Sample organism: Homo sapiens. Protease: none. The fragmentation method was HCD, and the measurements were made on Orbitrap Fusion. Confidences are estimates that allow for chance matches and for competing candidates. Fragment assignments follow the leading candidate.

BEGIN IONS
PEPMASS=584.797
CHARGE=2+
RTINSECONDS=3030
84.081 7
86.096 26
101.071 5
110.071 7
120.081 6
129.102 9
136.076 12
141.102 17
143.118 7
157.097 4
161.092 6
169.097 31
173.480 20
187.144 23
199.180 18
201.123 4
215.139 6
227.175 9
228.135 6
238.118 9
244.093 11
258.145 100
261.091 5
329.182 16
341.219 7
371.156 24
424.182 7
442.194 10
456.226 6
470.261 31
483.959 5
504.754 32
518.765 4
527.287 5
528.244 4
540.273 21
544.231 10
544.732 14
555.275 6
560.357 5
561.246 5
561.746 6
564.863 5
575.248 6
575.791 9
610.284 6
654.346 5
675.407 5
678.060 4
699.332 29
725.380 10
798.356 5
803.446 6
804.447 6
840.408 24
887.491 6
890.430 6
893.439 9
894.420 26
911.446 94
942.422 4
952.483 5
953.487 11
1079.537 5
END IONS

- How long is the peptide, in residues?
  It contains 12 residues.

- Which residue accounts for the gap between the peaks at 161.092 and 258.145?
  The difference is 97.053, which corresponds to proline (P), residue mass 97.053.

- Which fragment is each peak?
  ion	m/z
y2+	161.092
y3+	258.145
y4+	329.182
y8+	699.332
y10+	942.422
b2+	227.175
b3+	341.219
b4+	470.261
b6+	654.346
b7+	725.380
b8+	840.408
b9+	911.446
b11+	1079.537
b9-H2O+	893.439
b9-NH3+	894.420
a2+	199.180
p-H2O++	575.791
int(AP-CO)	141.102
int(AP)	169.097
int(LN)	228.135
int(NE)	244.093
int(PSAD)	371.156
int(PSADA)	442.194
Imm-L/I	86.096

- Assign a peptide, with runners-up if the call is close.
  ILNEPSADAPAA (confident)

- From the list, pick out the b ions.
  b2, b3, b4, b6, b7, b8, b9 and b11.

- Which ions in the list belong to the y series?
  y2, y3, y4, y8 and y10.

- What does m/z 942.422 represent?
  The annotation at m/z 942.422 is y10+, which stands for the last 10 residues (NEPSADAPAA), charge 1+.